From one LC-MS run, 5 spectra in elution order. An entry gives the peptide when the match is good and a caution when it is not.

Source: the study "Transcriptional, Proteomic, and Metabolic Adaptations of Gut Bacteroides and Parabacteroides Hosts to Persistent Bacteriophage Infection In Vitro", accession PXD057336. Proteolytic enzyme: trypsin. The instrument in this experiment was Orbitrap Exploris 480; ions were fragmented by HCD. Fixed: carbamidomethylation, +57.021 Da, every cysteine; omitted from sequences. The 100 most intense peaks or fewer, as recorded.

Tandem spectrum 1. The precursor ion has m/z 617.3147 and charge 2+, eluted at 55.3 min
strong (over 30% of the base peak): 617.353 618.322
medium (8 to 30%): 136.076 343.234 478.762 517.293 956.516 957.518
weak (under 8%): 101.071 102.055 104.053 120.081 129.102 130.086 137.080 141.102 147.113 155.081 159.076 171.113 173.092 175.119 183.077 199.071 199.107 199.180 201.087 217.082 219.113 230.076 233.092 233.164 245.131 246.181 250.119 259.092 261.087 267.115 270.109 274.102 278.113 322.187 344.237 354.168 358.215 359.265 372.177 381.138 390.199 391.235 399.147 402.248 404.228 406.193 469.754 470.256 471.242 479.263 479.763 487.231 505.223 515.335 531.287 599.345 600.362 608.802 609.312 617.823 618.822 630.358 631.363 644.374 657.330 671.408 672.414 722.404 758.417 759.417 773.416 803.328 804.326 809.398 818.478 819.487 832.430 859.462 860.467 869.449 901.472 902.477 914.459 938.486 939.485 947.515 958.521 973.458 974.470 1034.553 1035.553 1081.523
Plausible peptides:
1. YNPTQDINIR	98%
Molecular formula: C53H84N16O18; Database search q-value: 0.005; Order not shown by the fragments: Y1-N2, N8-I9
Ion assignments:
175.119 → y1
402.248 → y3
515.335 → y4
630.358 → y5
758.417 → y6
859.462 → y7
956.516 → y8
478.762 → y8^2
278.113 → b2
939.485 → y8-NH3
469.754 → y8-H2O^2
261.087 → b2-NH3
250.119 → a2
608.802 → p-NH3^2
101.071 → imm Q
136.076 → imm Y
137.080 → imm Y+i
470.256 → y8-H2O^2+i
479.263 → y8^2+i
479.763 → y8^2+2i
631.363 → y5+i
759.417 → y6+i
860.467 → y7+i
957.518 → y8+i
958.521 → y8+2i

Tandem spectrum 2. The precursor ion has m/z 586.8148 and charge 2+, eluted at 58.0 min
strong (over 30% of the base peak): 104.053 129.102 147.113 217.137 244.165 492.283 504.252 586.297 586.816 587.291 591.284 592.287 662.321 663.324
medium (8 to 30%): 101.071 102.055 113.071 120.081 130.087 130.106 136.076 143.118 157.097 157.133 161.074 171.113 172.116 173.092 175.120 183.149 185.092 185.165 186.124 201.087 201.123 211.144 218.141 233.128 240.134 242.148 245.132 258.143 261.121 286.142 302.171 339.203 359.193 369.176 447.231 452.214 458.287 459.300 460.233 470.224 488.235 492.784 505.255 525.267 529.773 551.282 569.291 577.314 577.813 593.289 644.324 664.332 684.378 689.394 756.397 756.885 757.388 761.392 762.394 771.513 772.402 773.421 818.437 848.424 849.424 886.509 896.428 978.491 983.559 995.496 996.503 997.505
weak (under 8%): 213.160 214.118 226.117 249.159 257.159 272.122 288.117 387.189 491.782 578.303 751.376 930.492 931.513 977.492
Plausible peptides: unknown
Some peaks fit a peptide that may have been co-isolated: MLAGKPYFSVASGGGTGR, charge 3, m/z 585.97; its peaks: y1 175.120, b2 245.132, y5 447.231, y6 504.252, y7 591.284, y8 662.321, y9 761.392, y10 848.424, b9 995.496

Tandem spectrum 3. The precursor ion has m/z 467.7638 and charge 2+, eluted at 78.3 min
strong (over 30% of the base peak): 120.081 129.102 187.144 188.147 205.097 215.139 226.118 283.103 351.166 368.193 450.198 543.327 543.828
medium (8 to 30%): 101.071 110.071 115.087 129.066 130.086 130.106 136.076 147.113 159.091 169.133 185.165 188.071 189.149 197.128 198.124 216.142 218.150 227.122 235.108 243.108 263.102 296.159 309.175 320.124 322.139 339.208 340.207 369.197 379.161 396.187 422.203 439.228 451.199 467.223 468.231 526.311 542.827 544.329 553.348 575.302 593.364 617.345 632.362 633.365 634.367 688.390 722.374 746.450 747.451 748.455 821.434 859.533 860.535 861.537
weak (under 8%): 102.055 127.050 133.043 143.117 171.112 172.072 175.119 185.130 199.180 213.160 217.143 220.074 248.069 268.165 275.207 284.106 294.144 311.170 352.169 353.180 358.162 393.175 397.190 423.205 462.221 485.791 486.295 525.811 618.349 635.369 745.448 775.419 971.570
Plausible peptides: unidentified

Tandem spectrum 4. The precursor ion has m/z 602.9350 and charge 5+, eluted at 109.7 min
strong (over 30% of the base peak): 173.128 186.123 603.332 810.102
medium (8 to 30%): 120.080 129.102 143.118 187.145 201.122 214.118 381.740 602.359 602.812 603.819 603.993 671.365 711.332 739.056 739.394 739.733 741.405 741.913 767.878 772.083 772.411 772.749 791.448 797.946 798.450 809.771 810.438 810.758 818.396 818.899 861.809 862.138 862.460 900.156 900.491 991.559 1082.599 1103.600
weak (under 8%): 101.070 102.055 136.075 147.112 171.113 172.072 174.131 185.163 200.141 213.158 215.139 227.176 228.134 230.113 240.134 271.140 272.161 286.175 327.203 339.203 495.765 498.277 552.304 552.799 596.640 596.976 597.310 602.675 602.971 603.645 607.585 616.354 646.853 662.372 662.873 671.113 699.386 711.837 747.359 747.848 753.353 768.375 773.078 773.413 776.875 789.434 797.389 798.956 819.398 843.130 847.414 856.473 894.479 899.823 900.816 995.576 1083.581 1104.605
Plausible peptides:
1. SLLNGVLVQDRDLNIEKPEDLKTATTK	85%
2. another sequence or form	15%
Molecular formula: C130H224N36O45; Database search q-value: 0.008; Taxon: Bacteroides intestinalis; Order not shown by the fragments: S1-L2, G5-V6, Q9-E16, P18-D20, L21-T26
Ion assignments:
147.112 → y1
381.740 → y7^2
1103.600 → y10
552.304 → y10^2
616.354 → y11^2
739.056 → y19^3
772.083 → y20^3
809.771 → y21^3
861.809 → y23^3
899.823 → y24^3
201.122 → b2
129.102 → y1-H2O
646.853 → b12-H2O^2
173.128 → a2
271.140 → int. NGV
101.070 → imm Q
102.055 → imm E
174.131 → a2+i
739.394 → y19^3+i
739.733 → y19^3+2i
772.411 → y20^3+i
772.749 → y20^3+2i
773.078 → y20^3+3i
810.102 → y21^3+i
810.438 → y21^3+2i
862.138 → y23^3+i
900.156 → y24^3+i
900.491 → y24^3+2i
1104.605 → y10+i

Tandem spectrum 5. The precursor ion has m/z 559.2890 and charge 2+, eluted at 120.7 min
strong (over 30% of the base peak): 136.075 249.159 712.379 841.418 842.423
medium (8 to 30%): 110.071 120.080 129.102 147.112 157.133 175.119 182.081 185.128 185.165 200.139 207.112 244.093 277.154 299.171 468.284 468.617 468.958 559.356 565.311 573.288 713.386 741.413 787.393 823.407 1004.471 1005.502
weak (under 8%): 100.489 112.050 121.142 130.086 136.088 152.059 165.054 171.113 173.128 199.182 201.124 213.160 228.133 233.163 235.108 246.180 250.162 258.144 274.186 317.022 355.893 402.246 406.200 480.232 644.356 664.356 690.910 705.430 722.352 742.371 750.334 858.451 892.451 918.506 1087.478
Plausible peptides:
1. LYEFYQVR	98%
Molecular formula: C54H76N12O14; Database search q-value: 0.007; Order not shown by the fragments: none
Ion assignments:
175.119 → y1
274.186 → y2
402.246 → y3
565.311 → y4
712.379 → y5
841.418 → y6
1004.471 → y7
277.154 → b2
406.200 → b3
823.407 → y6-H2O
249.159 → a2
200.139 → int. QV-CO
228.133 → int. QV
120.080 → imm F
136.075 → imm Y
250.162 → a2+i
713.386 → y5+i
842.423 → y6+i